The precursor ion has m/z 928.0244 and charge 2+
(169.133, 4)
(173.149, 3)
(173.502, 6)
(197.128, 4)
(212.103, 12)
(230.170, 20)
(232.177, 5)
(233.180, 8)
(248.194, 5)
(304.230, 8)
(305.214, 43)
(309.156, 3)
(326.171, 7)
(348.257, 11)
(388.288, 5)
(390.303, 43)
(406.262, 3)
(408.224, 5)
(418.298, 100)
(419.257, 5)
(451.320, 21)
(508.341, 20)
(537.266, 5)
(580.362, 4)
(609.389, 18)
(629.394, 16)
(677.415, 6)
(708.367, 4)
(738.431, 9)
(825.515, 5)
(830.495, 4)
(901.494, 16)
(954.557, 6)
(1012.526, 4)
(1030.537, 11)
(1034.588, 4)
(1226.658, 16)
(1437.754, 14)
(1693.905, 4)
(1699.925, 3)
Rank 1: [TMTpro]-LPNPVEYETGK[TMTpro]
Assignment confidence: almost certain
Explained intensity: 78%; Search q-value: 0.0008
What each peak is:
(169.133, 4) "int(PV-CO)"
(173.149, 3) "n/a"
(173.502, 6) "n/a"
(197.128, 4) "int(PV)"
(212.103, 12) "int(PN)"
(230.170, 20) "n/a"
(232.177, 5) "n/a"
(233.180, 8) "n/a"
(248.194, 5) "n/a"
(304.230, 8) "n/a"
(305.214, 43) "whole tag"
(309.156, 3) "int(PNP)"
(326.171, 7) "int(PVE)"
(348.257, 11) "n/a"
(388.288, 5) "n/a"
(390.303, 43) "a1"
(406.262, 3) "n/a"
(408.224, 5) "int(PNPV)"
(418.298, 100) "b1"
(419.257, 5) "n/a"
(451.320, 21) "y1"
(508.341, 20) "y2"
(537.266, 5) "int(PNPVE)"
(580.362, 4) "n/a"
(609.389, 18) "y3"
(629.394, 16) "b3"
(677.415, 6) "n/a"
(708.367, 4) "n/a"
(738.431, 9) "y4"
(825.515, 5) "b5"
(830.495, 4) "n/a"
(901.494, 16) "y5"
(954.557, 6) "b6"
(1012.526, 4) "y6-H2O"
(1030.537, 11) "y6"
(1034.588, 4) "n/a"
(1226.658, 16) "y8"
(1437.754, 14) "y10"
(1693.905, 4) "n/a"
(1699.925, 3) "n/a"

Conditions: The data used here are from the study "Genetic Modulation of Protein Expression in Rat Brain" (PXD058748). The sample was obtained from Rattus norvegicus. Sample details: material: whole brain. Protease used: trypsin. Mass spectrometer Orbitrap Fusion, fragmentation HCD.